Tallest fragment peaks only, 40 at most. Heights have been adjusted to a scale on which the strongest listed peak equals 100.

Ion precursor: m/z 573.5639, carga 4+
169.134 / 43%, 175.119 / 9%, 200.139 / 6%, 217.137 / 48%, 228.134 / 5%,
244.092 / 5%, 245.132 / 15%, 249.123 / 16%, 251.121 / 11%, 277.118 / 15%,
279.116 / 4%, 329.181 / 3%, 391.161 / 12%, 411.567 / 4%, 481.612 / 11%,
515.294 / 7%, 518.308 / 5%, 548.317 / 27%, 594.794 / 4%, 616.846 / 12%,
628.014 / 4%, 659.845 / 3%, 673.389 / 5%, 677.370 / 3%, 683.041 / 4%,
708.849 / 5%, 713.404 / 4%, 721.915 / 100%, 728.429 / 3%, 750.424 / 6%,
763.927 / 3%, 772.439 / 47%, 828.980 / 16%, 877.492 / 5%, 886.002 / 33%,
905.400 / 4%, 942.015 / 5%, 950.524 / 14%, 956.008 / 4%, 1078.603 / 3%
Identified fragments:
m/z 721.915: y12++
m/z 217.137: a2
m/z 772.439: y13++
m/z 886.002: y15++
m/z 548.317: y9++
m/z 828.980: y14++
m/z 249.123: internal-FE-CO
m/z 245.132: b2
m/z 277.118: internal-FE
m/z 950.524: y16++
m/z 391.161: internal-FEN
m/z 616.846: y10++
m/z 251.121: internal-MF-CO
m/z 481.612: y12+++
m/z 175.119: y1
m/z 515.294: y13+++
m/z 200.139: internal-NL-CO
m/z 244.092: internal-EN
m/z 877.492: y15-NH3++
m/z 228.134: internal-NL
m/z 673.389: y11++
m/z 942.015: y16-NH3++
m/z 713.404: y12-NH3++
m/z 683.041: y17+++
m/z 411.567: y10+++
m/z 279.116: internal-MF
m/z 728.429: y6
m/z 329.181: internal-NLT
m/z 763.927: y13-NH3++
m/z 1078.603: y9-NH3
Peptide candidates:
1. IMFENLTPLHPNRPLTLER | confident
Modifications: none | Calculated mass: 2290.2256 Da | Mass error: +0.4 ppm | Explained intensity: 85% | Cleavages seen: 11 of 18 | Protein's organism: Cupriavidus necator

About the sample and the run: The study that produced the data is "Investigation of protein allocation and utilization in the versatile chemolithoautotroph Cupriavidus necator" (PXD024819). Taxon: Cupriavidus necator H16. Digestion: trypsin. Fragmentation: HCD; instrument: Q Exactive HF.